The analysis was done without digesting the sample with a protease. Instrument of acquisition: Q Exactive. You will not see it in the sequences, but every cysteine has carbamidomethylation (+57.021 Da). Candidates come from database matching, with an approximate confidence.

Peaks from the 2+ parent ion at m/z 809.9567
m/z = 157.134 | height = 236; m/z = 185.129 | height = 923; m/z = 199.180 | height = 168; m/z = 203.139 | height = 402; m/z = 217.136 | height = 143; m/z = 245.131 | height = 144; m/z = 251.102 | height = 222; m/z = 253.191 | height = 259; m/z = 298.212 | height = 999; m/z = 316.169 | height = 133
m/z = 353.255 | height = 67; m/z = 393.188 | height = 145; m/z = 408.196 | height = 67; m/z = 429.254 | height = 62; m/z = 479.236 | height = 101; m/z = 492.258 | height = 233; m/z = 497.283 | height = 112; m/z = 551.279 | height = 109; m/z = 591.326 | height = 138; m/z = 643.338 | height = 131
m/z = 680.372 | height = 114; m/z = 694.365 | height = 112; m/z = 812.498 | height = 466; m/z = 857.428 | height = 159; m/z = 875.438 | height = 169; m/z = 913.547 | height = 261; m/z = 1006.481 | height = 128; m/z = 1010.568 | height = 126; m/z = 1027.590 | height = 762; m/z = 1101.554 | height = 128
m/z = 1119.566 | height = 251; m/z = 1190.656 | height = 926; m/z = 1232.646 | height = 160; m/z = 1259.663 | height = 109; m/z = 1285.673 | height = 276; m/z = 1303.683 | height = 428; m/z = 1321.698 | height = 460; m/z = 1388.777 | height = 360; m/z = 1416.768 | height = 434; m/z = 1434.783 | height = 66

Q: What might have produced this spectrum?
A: LALMYNTPRAATIIA - confident

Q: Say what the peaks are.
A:
157.134,a2
185.129,b2
203.139,y2
217.136,int(LM-28)
245.131,int(LM)
298.212,b3
316.169,int(ALM)
408.196,int(LMY)
429.254,b4
479.236,int(ALMY)
497.283,int(PRAAT)
643.338,b12-18(2+)
812.498,y8
913.547,y9
1010.568,y10-17
1027.590,y10
1190.656,y11
1285.673,b12-18
1303.683,b12
1321.698,y12
1388.777,a13
1416.768,b13
1434.783,y13

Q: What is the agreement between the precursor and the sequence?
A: We calculate m/z 809.9529, so the error is +4.7 ppm.

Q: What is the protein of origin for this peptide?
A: cAMP-dependent protein kinase type II-alpha regulatory subunit (Prkar2a, P12367, Mus musculus), residues 206 to 220.

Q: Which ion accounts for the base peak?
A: Peak at m/z 298.212, assigned b3: the first 3 residues (LAL), charge 1+.